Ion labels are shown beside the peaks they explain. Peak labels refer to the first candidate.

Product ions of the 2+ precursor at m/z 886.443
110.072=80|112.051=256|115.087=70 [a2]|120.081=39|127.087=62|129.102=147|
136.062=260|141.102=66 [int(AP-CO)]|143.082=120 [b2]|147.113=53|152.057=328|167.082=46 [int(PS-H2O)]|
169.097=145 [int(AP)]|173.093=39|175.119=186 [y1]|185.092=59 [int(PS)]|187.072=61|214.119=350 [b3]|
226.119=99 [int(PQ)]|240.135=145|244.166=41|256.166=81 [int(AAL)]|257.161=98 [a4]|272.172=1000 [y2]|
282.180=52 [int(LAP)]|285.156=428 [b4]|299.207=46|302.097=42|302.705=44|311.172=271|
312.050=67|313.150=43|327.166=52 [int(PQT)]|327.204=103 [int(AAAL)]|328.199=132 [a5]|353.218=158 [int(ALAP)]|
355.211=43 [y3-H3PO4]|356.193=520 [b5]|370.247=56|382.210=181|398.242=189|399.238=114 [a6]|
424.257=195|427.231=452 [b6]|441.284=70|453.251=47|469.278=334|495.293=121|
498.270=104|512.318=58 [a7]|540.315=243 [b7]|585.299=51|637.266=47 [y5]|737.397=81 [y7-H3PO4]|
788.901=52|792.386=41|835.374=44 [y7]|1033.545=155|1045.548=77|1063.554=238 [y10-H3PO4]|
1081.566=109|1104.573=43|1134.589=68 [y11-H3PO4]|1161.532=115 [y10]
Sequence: AAAAAALAPQTPTPST[+79.9663]PR
Match probability: 0.90
PTMs: phosphorylation on T16; Theoretical neutral mass: 1770.8666 Da; Explained intensity: 58%; Bond coverage: 11 of 17

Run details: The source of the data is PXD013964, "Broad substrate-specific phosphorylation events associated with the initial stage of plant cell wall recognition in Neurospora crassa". Species sampled: Neurospora crassa. Experimental condition: strain: FGSC 2489; genotype: wild type; medium: Vogel's salts, pre-grown on 2% sucrose; treatment: D-glucose; dose: 2 mM; time: 2 minute; extract: IMAC phosphopeptide enrichment. Recorded on Q Exactive.